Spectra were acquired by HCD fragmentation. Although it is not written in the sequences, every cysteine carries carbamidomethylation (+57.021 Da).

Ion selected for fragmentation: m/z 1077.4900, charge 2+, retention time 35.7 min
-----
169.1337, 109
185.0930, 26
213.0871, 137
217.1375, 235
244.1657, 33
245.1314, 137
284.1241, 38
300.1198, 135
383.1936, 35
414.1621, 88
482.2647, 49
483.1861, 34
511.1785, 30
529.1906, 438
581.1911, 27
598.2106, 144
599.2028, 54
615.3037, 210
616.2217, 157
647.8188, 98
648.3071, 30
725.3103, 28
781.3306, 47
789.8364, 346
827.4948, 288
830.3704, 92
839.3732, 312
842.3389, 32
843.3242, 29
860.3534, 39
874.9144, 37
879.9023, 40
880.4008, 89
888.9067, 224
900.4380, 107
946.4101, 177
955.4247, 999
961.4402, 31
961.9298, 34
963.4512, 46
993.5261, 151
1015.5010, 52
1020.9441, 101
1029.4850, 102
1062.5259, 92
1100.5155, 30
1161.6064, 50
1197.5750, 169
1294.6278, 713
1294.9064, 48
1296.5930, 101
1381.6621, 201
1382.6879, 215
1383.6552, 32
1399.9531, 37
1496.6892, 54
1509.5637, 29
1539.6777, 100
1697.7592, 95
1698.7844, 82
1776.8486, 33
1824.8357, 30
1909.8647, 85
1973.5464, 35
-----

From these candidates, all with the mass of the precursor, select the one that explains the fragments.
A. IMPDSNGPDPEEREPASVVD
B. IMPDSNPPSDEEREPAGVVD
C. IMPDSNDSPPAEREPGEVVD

Option: C; peptide: IMPDSNDSPPAEREPGEVVD.

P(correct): 99%
Peak labels: 185.0930 (internal SP), 213.0871 (internal PD), 217.1375 (a2), 245.1314 (b2), 284.1241 (internal EPG), 300.1198 (internal PDS), 383.1936 (internal PGEV), 414.1621 (internal PDSN), 482.2647 (internal PGEVV), 529.1906 (internal PDSND), 615.3037 (y6), 616.2217 (internal PDSNDS), 647.8188 (y12 2+), 842.3389 (b8-H2O), 843.3242 (b8-NH3), 860.3534 (b8), 900.4380 (y8), 946.4101 (y18-H2O 2+), 955.4247 (y18 2+), 961.4402 (b18 2+), 1020.9441 (y19 2+), 1029.4850 (y9), 1100.5155 (y10), 1197.5750 (y11), 1294.6278 (y12), 1381.6621 (y13), 1496.6892 (y14), 1539.6777 (b14), 1697.7592 (y16)